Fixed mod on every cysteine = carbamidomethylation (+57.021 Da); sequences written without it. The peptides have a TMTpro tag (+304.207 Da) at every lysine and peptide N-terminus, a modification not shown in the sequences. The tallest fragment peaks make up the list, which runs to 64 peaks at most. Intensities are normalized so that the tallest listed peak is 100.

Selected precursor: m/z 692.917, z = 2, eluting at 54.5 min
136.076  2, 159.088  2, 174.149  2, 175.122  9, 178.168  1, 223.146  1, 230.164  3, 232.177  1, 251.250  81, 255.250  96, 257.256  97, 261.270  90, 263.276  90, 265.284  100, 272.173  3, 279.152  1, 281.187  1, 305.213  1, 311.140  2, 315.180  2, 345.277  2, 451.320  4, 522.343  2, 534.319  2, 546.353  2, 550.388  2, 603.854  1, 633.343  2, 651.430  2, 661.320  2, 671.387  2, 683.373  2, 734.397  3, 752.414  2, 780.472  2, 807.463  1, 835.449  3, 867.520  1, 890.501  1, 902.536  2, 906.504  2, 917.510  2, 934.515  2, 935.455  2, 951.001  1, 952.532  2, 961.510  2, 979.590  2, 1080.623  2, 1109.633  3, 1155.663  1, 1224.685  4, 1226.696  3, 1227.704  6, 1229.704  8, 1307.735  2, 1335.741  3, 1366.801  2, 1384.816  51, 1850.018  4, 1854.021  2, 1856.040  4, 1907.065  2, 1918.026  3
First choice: TQAETVK
Confidence in the match: 90%
Theoretical neutral mass: 1383.8219 Da
Cleavages seen: 5 of 6
Protein: RAB6-interacting golgin (Gorab, G3HPM4)
Position in protein: 177-183
Order not shown by the fragments: T1-Q2
Marked peaks: y1 at 451.320, y2 at 550.388, y3 at 651.430, y4 at 780.472, b2 at 534.319, b4 at 734.397, b5 at 835.449, b6 at 934.515, tag ion at 305.213

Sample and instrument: In terms of species, the sample is from Cricetulus griseus. Conditions of this sample: run type: fraction series; strain: CHO-K1 GS; material: cells; extract: tryptic peptides, high pH reversed-phase fraction; fraction: fraction 2. Enzyme used for proteolysis: trypsin. The instrument used was timsTOF Pro.